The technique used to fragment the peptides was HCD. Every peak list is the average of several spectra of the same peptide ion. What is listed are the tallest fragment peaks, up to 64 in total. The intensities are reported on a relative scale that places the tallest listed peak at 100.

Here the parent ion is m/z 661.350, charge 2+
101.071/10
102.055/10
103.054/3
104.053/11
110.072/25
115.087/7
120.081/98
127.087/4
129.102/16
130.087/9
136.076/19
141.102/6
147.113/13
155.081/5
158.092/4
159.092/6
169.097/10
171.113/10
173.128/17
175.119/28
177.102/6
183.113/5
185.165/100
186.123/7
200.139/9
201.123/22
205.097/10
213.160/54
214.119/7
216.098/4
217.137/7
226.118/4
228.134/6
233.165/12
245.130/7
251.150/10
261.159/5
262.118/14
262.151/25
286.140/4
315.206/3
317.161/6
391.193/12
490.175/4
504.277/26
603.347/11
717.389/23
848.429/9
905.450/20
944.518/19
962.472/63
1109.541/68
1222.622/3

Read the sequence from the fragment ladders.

Precursor (2+) at m/z 661.350: neutral mass 1320.685 Da.

Starting from water plus a proton (19.018), the y series reads from the C-terminus:
y1 175.119: +156.101 = R
y2 262.151: +87.032 = S
y3 391.193: +129.042 = E
y4 504.277: +113.084 = L/I
y5 603.347: +99.070 = V
y6 717.389: +114.042 = N
y7 848.429: +131.040 = M
y8 905.450: +57.021 = G
y9 962.472: +57.022 = G
y10 1109.541: +147.069 = F
y11 1222.622: +113.081 = L/I
Delta mass, final y ion to intact peptide (MH+): 99.07 = V

The peptide comes out as VLFGGMNVLESR, calculated mass 1320.686 Da. Note that the steps do not separate L from I.

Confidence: 0.99
Ion assignments:
* 175.119 = y1 +R
* 262.151 = y2 +S
* 391.193 = y3 +E
* 504.277 = y4 +L
* 603.347 = y5 +V
* 717.389 = y6 +N
* 848.429 = y7 +M
* 905.450 = y8 +G
* 962.472 = y9 +G
* 1109.541 = y10 +F
* 1222.622 = y11 +L
* 213.160 = b2 +VL
* 158.092 = y1-NH3
* 185.165 = a2
* 177.102 = int(FG-CO)
* 186.123 = int(NV-CO)
* 205.097 = int(FG)
* 214.119 = int(NV)
* 233.165 = int(LF-CO)
* 261.159 = int(LF)
* 262.118 = int(FGG)
* 102.055 = Imm-E
* 104.053 = Imm-M
* 120.081 = Imm-F